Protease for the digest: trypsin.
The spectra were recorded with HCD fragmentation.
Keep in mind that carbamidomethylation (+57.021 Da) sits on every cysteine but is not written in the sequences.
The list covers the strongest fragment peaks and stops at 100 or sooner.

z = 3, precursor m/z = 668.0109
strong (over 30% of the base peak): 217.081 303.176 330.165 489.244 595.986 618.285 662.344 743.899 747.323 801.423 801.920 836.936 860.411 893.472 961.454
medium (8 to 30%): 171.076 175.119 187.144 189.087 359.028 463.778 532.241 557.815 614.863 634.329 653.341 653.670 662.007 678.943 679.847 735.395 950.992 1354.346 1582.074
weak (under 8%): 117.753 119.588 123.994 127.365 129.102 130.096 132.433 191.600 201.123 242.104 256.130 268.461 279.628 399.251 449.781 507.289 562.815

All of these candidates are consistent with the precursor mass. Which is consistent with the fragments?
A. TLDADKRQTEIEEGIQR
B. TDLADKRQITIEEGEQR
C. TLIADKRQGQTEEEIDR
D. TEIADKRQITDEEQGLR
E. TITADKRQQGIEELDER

Answer: B

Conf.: 99%
Fragment ions: {"y12++": 743.899, "y6": 747.323, "y14++": 836.936, "y15+++": 595.986, "b2": 217.081, "y15++": 893.472, "y13++ iso1": 801.920, "y2": 303.176, "y8": 961.454, "y13++": 801.423, "y4": 489.244, "y5": 618.285, "parent-NH3+++": 662.344, "y7": 860.411, "b3": 330.165, "parent-H2O+++": 662.007, "y16+++": 634.329, "y16++": 950.992, "y12-NH3++": 735.395, "a2": 189.087, "y11++": 679.847, "y1": 175.119, "b10-H2O++": 562.815}